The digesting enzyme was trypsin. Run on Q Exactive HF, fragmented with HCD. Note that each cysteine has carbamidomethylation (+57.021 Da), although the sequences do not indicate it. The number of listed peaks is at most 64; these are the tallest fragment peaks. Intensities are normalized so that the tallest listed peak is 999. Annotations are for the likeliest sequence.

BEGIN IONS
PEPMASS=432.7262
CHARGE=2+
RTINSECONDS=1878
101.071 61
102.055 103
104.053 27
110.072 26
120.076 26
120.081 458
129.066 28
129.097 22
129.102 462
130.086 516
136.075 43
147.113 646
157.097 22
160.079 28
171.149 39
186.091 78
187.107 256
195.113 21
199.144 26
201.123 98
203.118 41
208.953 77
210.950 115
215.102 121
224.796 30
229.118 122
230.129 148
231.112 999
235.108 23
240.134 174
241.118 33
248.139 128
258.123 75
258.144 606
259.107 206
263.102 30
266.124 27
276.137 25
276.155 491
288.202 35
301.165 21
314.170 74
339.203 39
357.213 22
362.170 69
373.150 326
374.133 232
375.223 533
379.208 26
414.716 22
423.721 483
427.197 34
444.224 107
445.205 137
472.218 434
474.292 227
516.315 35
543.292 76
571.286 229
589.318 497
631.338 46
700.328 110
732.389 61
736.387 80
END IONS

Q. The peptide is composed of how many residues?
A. The peptide has 7 residues.

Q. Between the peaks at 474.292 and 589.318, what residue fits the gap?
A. With a residue mass of 115.027, aspartate (D) matches the gap of 115.026.

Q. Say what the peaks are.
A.
* 147.113 = y1
* 276.155 = y2
* 375.223 = y3
* 474.292 = y4
* 589.318 = y5
* 736.387 = y6
* 276.137 = b2
* 129.102 = y1-H2O
* 130.086 = y1-NH3
* 258.144 = y2-H2O
* 357.213 = y3-H2O
* 258.123 = b2-H2O
* 259.107 = b2-NH3
* 373.150 = b3-H2O
* 374.133 = b3-NH3
* 472.218 = b4-H2O
* 571.286 = b5-H2O
* 700.328 = b6-H2O
* 101.071 = a1
* 248.139 = a2
* 423.721 = p-H2O++
* 171.149 = int VV-CO
* 187.107 = int DV-CO
* 199.144 = int VV
* 201.123 = int VE-CO
* 215.102 = int DV
* 229.118 = int VE
* 235.108 = int FD-CO
* 263.102 = int FD
* 314.170 = int DVV
* 362.170 = int FDV
* 102.055 = immonium E
* 120.081 = immonium F

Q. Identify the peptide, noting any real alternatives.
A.
  QFDVVEK: 99%